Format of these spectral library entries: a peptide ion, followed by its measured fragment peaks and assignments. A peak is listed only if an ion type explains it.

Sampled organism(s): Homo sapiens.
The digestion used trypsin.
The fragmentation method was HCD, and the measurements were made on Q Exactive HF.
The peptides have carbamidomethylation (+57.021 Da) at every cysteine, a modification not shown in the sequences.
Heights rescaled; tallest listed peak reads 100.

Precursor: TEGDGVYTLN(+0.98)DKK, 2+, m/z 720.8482
129.102 46 y(1)-H2O+
130.086 19 y(1)-NH3+
136.076 21 Y immonium
147.113 35 y(1)+
159.077 7 int. EG-CO
187.071 8 int. EG
203.103 100 a(2)+
213.087 10 b(2)-H2O+
231.098 75 b(2)+
244.129 8 int. DK
257.197 6 y(2)-H2O+
270.108 5 b(3)-H2O+
275.208 44 y(2)+
288.119 14 b(3)+
329.146 7 int. GDGV
359.157 6 int. N(+0.98)DK
390.235 37 y(3)+
403.146 12 b(4)+
442.157 9 b(5)-H2O+
460.168 5 b(5)+
505.262 43 y(4)+
531.241 11 a(6)+
541.225 14 b(6)-H2O+
559.236 9 b(6)+
605.801 12 y(11)++
618.346 18 y(5)+
670.325 5 y(12)++
702.369 11 y(6)-NH3+
711.842 7 prec-H2O++
864.446 9 y(7)-H2O+
882.456 67 y(7)+
981.524 8 y(8)+
1038.547 24 y(9)+
1153.573 9 y(10)+
1192.583 7 y(11)-H2O+
1210.595 49 y(11)+
Confidence: secure, 99%